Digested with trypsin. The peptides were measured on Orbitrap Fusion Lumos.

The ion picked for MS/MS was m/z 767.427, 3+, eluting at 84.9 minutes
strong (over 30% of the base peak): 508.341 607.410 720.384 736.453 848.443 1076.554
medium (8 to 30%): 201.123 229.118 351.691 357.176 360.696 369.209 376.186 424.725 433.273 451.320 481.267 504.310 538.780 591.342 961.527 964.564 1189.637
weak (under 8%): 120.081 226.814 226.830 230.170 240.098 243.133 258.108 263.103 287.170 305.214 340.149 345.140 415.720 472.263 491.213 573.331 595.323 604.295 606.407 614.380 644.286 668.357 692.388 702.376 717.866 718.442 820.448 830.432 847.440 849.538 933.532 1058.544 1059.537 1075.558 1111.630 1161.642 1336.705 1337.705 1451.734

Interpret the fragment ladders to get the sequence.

A neutral mass of 2299.259 Da follows from the precursor at m/z 767.427 with charge 3+.

Starting from water plus a proton (19.018), the y series reads from the C-terminus:
y1 451.320: +432.302 = K(+304.21)
y2 508.341: +57.021 = G
y3 607.410: +99.069 = V
y4 736.453: +129.043 = E
y5 849.538: +113.085 = L/I
y6 964.564: +115.026 = D
y7 1111.630: +147.066 = F
Step from the last y ion to MH+: 1188.64 = a stretch of undetermined residues

b ions in order from the N-terminus, measured from a proton (1.007):
b1 433.273: +432.266 = Q with the terminal +304.21
b2 504.310: +71.037 = A
b3 591.342: +87.032 = S
b4 720.384: +129.042 = E
b5 848.443: +128.059 = Q
b6 961.527: +113.084 = L/I
b7 1076.554: +115.027 = D
b8 1189.637: +113.083 = L/I
b9 1336.705: +147.068 = F
b10 1451.734: +115.029 = D

The spectrum is assigned to (+304.21)-QASEQIDLFDIEVGK(+304.21), calculated mass 2299.256 Da. These steps cannot tell L from I.

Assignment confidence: secure
Peak labels: 451.320 = y1; 508.341 = y2; 607.410 = y3; 736.453 = y4; 849.538 = y5; 964.564 = y6; 1111.630 = y7; 433.273 = b1; 504.310 = b2; 591.342 = b3; 720.384 = b4; 848.443 = b5; 961.527 = b6; 1076.554 = b7; 1189.637 = b8; 1336.705 = b9; 1451.734 = b10; 718.442 = y4-H2O; 573.331 = b3-H2O; 702.376 = b4-H2O; 830.432 = b5-H2O; 1058.544 = b7-H2O; 1059.537 = b7-NH3; 692.388 = a4; 820.448 = a5; 933.532 = a6; 1161.642 = a8; 201.123 = int ID-CO; 229.118 = int ID; 240.098 = int EQ-H2O; 243.133 = int IE; 258.108 = int EQ; 263.103 = int FD; 345.140 = int SEQ; 357.176 = int QID; 376.186 = int DLF; 491.213 = int DLFD; 120.081 = F immonium; 305.214 = intact tag; 1337.705 = b9 13C